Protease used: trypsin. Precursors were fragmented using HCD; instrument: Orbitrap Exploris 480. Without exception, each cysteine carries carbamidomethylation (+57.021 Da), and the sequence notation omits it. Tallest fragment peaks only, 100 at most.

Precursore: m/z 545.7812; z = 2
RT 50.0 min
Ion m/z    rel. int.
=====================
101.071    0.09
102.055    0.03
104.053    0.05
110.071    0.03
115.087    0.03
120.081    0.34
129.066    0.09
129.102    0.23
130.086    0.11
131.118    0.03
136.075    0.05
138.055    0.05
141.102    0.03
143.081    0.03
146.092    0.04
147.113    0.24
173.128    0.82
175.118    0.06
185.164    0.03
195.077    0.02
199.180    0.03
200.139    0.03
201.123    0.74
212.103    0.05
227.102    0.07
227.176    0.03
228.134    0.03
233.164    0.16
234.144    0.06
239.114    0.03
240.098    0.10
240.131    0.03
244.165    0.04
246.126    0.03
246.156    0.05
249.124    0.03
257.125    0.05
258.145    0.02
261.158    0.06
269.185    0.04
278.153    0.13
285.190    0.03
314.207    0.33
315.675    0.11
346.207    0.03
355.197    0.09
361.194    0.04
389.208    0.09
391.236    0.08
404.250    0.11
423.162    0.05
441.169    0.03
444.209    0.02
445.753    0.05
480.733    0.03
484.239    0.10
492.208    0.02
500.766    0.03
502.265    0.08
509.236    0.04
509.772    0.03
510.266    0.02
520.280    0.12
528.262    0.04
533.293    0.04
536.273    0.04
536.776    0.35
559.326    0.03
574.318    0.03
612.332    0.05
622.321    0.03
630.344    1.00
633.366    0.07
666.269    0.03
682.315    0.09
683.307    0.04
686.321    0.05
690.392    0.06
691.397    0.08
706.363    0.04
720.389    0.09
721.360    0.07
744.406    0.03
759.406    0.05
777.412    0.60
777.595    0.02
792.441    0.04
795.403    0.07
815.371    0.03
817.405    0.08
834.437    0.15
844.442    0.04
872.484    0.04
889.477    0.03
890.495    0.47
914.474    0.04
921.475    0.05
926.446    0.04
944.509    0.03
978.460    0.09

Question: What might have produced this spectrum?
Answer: QQNSIELMK, probability 0.99

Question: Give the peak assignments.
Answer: 536.776 = prec-H2O++ | 147.113 = y1 | 129.102 = y1-H2O | 834.437 = y7 | 278.153 = y2 | 520.280 = y4 | 130.086 = y1-NH3 | 240.098 = b2-NH3 | 682.315 = b6-H2O | 720.389 = y6 | 101.071 = a1 | 502.265 = y4-H2O | 817.405 = y7-NH3 | 391.236 = y3 | 795.403 = b7-H2O | 633.366 = y5 | 104.053 = Imm-M | 257.125 = b2 | 926.446 = b8-H2O | 239.114 = b2-H2O | 441.169 = b4-NH3 | 102.055 = Imm-E | 444.209 = internal NSIE

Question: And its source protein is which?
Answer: Dipeptidyl-peptidase (BILFYP9_01283, A0A6N2SXG8, Bacteroides intestinalis), residues 33 to 41; it is shared, with other genes numbering 7.

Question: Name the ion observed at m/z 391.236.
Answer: m/z 391.236 corresponds to y3, i.e. the last 3 residues (LMK), charge 1+.

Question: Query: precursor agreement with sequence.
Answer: A theoretical m/z of 545.7817 puts the error at -0.9 ppm.